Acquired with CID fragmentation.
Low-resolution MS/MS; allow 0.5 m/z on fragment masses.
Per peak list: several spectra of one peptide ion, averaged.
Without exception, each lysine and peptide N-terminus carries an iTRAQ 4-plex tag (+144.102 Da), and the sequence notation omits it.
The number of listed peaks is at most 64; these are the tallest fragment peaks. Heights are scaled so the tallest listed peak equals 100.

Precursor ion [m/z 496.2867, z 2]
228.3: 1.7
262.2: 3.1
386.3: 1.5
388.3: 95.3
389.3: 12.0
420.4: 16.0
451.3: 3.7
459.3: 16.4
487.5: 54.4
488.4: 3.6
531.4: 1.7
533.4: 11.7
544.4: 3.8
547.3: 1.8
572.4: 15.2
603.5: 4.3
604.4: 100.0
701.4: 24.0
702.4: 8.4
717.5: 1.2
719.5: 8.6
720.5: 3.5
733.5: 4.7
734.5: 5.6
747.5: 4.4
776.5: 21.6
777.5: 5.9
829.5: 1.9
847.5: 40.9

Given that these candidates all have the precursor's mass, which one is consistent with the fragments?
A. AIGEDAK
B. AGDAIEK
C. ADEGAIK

B fits best. Per candidate, the matched b and y ions number 4 for A, 9 for B and 3 for C.

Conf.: secure
Fragment ions: 388.3 [b3], 389.3 [b3 isotope], 420.4 [y2], 459.3 [b4], 487.5 [precursor-H2O++], 533.4 [y3], 544.4 [a5], 572.4 [b5], 604.4 [y4], 701.4 [b6], 719.5 [y5], 720.5 [y5 isotope], 776.5 [y6], 777.5 [y6 isotope]